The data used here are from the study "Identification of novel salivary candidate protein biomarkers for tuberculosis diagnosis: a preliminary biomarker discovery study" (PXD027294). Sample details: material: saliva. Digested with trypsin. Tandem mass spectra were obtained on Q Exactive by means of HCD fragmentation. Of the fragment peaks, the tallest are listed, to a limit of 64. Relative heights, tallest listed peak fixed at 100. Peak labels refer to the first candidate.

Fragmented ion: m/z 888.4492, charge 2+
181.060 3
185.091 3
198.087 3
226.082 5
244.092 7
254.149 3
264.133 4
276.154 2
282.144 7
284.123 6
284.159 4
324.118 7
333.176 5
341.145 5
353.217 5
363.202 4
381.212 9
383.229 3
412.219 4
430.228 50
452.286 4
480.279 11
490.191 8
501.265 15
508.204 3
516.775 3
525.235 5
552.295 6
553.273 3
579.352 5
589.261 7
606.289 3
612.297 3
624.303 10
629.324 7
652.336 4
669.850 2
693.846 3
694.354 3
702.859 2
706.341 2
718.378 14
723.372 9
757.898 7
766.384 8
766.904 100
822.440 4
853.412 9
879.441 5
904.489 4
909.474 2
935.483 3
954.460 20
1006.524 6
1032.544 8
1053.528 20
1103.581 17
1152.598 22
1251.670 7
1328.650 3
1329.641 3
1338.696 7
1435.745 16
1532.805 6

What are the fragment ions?
- 276.15: y2 +EK
- 333.18: y3 +G
- 430.23: y4 +P
- 501.27: y5 +A
- 629.32: y6 +Q
- 766.38: y7 +H
- 853.41: y8 +S
- 954.46: y9 +T
- 1053.53: y10 +V
- 1152.60: y11 +V
- 1251.67: y12 +V
- 1338.70: y13 +S
- 669.85: y13++
- 1435.75: y14 +P
- 718.38: y14++
- 1532.81: y15 +P
- 766.90: y15++
- 244.09: b2 +QD
- 341.15: b3 +P
- 624.30: b6 +PSV
- 723.37: b7 +V
- 822.44: b8 +V
- 412.22: y4-H2O
- 612.30: y6-NH3
- 757.90: y15-H2O++
- 226.08: b2-H2O
- 324.12: b3-NH3
- 508.20: b5-NH3
- 606.29: b6-H2O
- 706.34: b7-NH3
- 1328.65: b13-H2O
- 1329.64: b13-NH3
- 879.44: precursor-H2O++
- 185.09: int PS
- 264.13: int PPS-H2O
- 282.14: int PPS
- 284.12: int PGE
- 284.16: int PSV
- 381.21: int PPSV
- 383.23: int PSVV
- 480.28: int PPSVV
- 579.35: int PPSVVV

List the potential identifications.
QDPPSVVVTSHQAPGEK
Conf.: firm

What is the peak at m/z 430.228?
For m/z 430.228, the assignment is y4: the last 4 residues (PGEK), charge 1+.

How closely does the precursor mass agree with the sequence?
Taking 888.4498 as the calculated m/z, the error equals -0.6 ppm.

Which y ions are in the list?
y2, y3, y4, y5, y6, y7, y8, y9, y10, y11, y12, y13, y14 and y15.